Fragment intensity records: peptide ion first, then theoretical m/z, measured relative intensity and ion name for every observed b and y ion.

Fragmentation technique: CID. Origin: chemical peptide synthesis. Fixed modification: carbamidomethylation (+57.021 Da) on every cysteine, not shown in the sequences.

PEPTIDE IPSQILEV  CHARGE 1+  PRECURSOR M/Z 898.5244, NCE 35
{426.23, 44} "b4"
{473.30, 3} "y4"
{539.32, 97} "b5"
{601.36, 4} "y5"
{652.40, 54} "b6"
{688.39, 2} "y6"
{781.45, 100} "b7"
{785.44, 19} "y7"

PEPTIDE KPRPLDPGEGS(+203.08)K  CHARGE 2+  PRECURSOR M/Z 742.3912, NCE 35
{629.82, 2} "y10^2"
{678.34, 4} "y11^2"
{707.42, 100} "b6"
{777.36, 56} "y6"
{990.54, 3} "b9"

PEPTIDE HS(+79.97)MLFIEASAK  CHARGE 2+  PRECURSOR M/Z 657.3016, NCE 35
{218.15, 7} "y2"
{253.13, 2} "y5^2"
{305.06, 44} "b2"
{309.68, 3} "y6^2"
{376.22, 54} "y4"
{383.21, 2} "y7^2"
{405.17, 4} "b6^2"
{436.11, 11} "b3"
{439.75, 4} "y8^2"
{469.70, 17} "b7^2"
{505.26, 61} "y5"
{548.73, 3} "b9^2"
{549.19, 49} "b4"
{584.25, 10} "b10^2"
{588.77, 2} "y10^2"
{618.35, 55} "y6"
{696.26, 34} "b5"
{765.41, 100} "y7"
{809.34, 40} "b6"
{878.50, 53} "y8"
{938.38, 33} "b7"
{1009.42, 98} "b8"
{1096.45, 7} "b9"
{1167.49, 8} "b10"
{1176.54, 46} "y10"

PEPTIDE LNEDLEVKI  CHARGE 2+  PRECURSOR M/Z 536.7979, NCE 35
{228.13, 38} "b2"
{244.66, 4} "y4^2"
{260.20, 56} "y2"
{301.20, 2} "y5^2"
{357.18, 21} "b3"
{359.27, 31} "y3"
{423.23, 4} "y7^2"
{471.25, 49} "b8^2"
{472.20, 16} "b4"
{480.26, 100} "y8^2"
{488.31, 25} "y4"
{585.29, 14} "b5"
{601.39, 20} "y5"
{714.33, 20} "b6"
{716.42, 33} "y6"
{813.40, 63} "b7"
{845.46, 82} "y7"
{941.49, 28} "b8"
{959.50, 20} "y8"

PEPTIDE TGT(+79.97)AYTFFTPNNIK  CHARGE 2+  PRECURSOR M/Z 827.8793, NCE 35
{260.20, 5} "y2"
{340.09, 13} "b3"
{374.24, 5} "y3"
{411.13, 14} "b4"
{417.23, 2} "y7^2"
{488.28, 3} "y4"
{541.29, 11} "y9^2"
{574.19, 22} "b5"
{585.34, 100} "y5"
{622.82, 2} "y10^2"
{658.34, 6} "y11^2"
{675.24, 10} "b6"
{686.38, 94} "y6"
{748.84, 10} "y12^2"
{777.36, 4} "y13^2"
{833.45, 11} "y7"
{969.38, 8} "b8"
{980.52, 42} "y8"
{1070.42, 10} "b9"
{1081.57, 85} "y9"
{1244.63, 23} "y10"
{1281.52, 2} "b11"
{1315.67, 14} "y11"
{1395.56, 2} "b12"
{1508.65, 8} "b13"

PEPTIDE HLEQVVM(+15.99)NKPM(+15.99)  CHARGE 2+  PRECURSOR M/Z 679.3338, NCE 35
{251.15, 48} "b2"
{263.11, 52} "y2"
{380.19, 12} "b3"
{391.20, 12} "y3"
{489.74, 8} "y8^2"
{505.24, 20} "y4"
{508.25, 16} "b4"
{554.26, 8} "y9^2"
{596.81, 20} "b10^2"
{607.32, 76} "b5"
{610.80, 8} "y10^2"
{652.28, 44} "y5"
{706.39, 36} "b6"
{751.35, 56} "y6"
{850.42, 24} "y7"
{853.42, 20} "b7"
{967.47, 20} "b8"
{978.47, 28} "y8"
{1095.56, 68} "b9"
{1107.52, 100} "y9"
{1220.60, 12} "y10"

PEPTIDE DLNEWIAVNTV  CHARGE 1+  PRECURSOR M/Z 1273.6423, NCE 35
{472.20, 1} "b4"
{616.37, 4} "y6"
{658.28, 6} "b5"
{771.37, 23} "b6"
{802.45, 3} "y7"
{842.40, 31} "b7"
{941.47, 90} "b8"
{1045.53, 1} "y9"
{1055.52, 18} "b9"
{1156.56, 100} "b10"
{1158.62, 3} "y10"

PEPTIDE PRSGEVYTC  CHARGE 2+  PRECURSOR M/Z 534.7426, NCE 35
{179.05, 33} "y1"
{254.16, 5} "b2"
{280.10, 56} "y2"
{395.20, 6} "b7^2"
{398.21, 3} "b4"
{443.16, 40} "y3"
{445.72, 12} "b8^2"
{486.22, 19} "y8^2"
{527.26, 21} "b5"
{626.33, 61} "b6"
{671.27, 1} "y5"
{728.29, 2} "y6"
{789.39, 100} "b7"
{815.32, 6} "y7"
{890.44, 59} "b8"

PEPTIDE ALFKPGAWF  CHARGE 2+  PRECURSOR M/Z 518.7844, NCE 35
{166.09, 8} "y1"
{185.13, 21} "b2"
{332.20, 13} "b3"
{343.21, 1} "b7^2"
{352.17, 14} "y2"
{353.19, 3} "y6^2"
{423.20, 6} "y3"
{426.72, 32} "y7^2"
{436.24, 12} "b8^2"
{460.29, 10} "b4"
{480.22, 6} "y4"
{483.27, 8} "y8^2"
{577.28, 20} "y5"
{685.40, 21} "b7"
{705.37, 33} "y6"
{852.44, 100} "y7"
{871.48, 39} "b8"

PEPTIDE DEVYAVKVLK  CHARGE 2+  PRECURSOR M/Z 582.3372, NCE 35
{245.08, 45} "b2"
{260.20, 8} "y2"
{293.72, 2} "y5^2"
{329.24, 2} "y6^2"
{344.15, 26} "b3"
{359.27, 9} "y3"
{403.21, 1} "b7^2"
{410.77, 10} "y7^2"
{452.74, 4} "b8^2"
{460.30, 56} "y8^2"
{487.36, 19} "y4"
{507.21, 9} "b4"
{524.82, 38} "y9^2"
{586.43, 2} "y5"
{657.47, 49} "y6"
{677.31, 11} "b6"
{805.41, 3} "b7"
{820.53, 100} "y7"
{904.48, 13} "b8"
{919.60, 28} "y8"
{1017.56, 24} "b9"

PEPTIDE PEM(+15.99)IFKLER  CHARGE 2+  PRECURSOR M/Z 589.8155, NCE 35
{175.12, 9} "y1"
{227.10, 23} "b2"
{304.16, 12} "y2"
{346.71, 4} "y5^2"
{374.14, 35} "b3"
{403.25, 5} "y6^2"
{417.25, 37} "y3"
{438.24, 2} "b7^2"
{476.77, 100} "y7^2"
{487.22, 18} "b4"
{502.76, 5} "b8^2"
{541.29, 43} "y8^2"
{545.34, 47} "y4"
{634.29, 15} "b5"
{692.41, 73} "y5"
{762.39, 11} "b6"
{805.49, 50} "y6"
{875.47, 6} "b7"
{952.53, 40} "y7"
{1004.51, 25} "b8"
{1081.57, 6} "y8"

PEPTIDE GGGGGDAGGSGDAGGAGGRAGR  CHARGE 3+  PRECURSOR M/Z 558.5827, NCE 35
{229.09, 1} "b4"
{286.11, 2} "b5"
{287.16, 1} "y6^2"
{379.70, 1} "y9^2"
{401.14, 4} "b6"
{415.22, 9} "y10^2"
{472.18, 9} "b7"
{472.74, 2} "y11^2"
{501.25, 15} "y12^2"
{529.20, 2} "b8"
{544.76, 9} "y13^2"
{573.32, 26} "y6"
{601.78, 100} "y15^2"
{637.30, 51} "y16^2"
{686.29, 1} "b19^2"
{694.82, 20} "y17^2"
{723.33, 19} "y18^2"
{751.84, 6} "y19^2"
{780.35, 4} "y20^2"

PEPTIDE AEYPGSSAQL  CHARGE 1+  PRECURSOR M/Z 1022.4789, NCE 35
{364.15, 2} "b3"
{605.26, 4} "b6"
{659.34, 100} "y7"
{692.29, 6} "b7"
{763.33, 16} "b8"
{822.40, 41} "y8"
{891.38, 29} "b9"